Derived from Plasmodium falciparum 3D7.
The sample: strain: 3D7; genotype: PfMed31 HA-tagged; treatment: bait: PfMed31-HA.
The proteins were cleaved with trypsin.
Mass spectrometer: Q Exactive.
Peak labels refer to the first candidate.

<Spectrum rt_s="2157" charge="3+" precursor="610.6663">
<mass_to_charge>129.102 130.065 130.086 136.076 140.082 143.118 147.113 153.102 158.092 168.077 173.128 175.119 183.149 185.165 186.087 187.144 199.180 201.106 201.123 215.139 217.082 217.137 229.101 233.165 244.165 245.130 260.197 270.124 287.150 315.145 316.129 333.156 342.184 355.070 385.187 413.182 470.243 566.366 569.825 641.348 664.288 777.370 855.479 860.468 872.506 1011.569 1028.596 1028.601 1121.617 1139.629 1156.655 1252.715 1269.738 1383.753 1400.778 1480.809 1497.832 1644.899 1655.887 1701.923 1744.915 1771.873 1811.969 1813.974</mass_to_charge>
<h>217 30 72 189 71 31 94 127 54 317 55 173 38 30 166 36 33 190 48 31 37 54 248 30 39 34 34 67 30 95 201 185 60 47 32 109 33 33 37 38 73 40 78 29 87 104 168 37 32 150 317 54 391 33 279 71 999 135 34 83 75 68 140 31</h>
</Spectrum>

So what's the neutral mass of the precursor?
Multiplying (m/z − 1.00728) by 3 gives a neutral mass of 1828.977 Da.

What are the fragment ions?
m/z 158.092: a(2)
m/z 168.077: b(2)-H2O
m/z 175.119: y(1)
m/z 186.087: b(2)
m/z 187.144: int. LT-CO
m/z 201.106: int. PM-CO
m/z 215.139: int. LT
m/z 229.101: int. PM
m/z 245.130: int. FP
m/z 315.145: b(3)-H2O
m/z 316.129: b(3)-NH3
m/z 333.156: b(3)
m/z 342.184: int. PMI
m/z 413.182: b(4)-NH3
m/z 470.243: int. PMIQ
m/z 569.825: y(10)-H2O(2+)
m/z 641.348: y(5)-NH3
m/z 855.479: y(7)-NH3
m/z 872.506: y(7)
m/z 1011.569: y(9)-NH3
m/z 1028.596: y(9)
m/z 1139.629: y(10)-NH3
m/z 1156.655: y(10)
m/z 1252.715: y(11)-NH3
m/z 1269.738: y(11)
m/z 1383.753: y(12)-NH3
m/z 1400.778: y(12)
m/z 1480.809: y(13)-NH3
m/z 1497.832: y(13)
m/z 1644.899: y(14)
m/z 1701.923: y(15)

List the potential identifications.
QGFPMIQGVLTNNRVR
ID confidence: very strong

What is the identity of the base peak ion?
m/z 1497.832 represents y(13), namely the last 13 residues (PMIQGVLTNNRVR), charge 1+.

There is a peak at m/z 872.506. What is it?
m/z 872.506 is labelled y(7), which refers to the last 7 residues (LTNNRVR), charge 1+.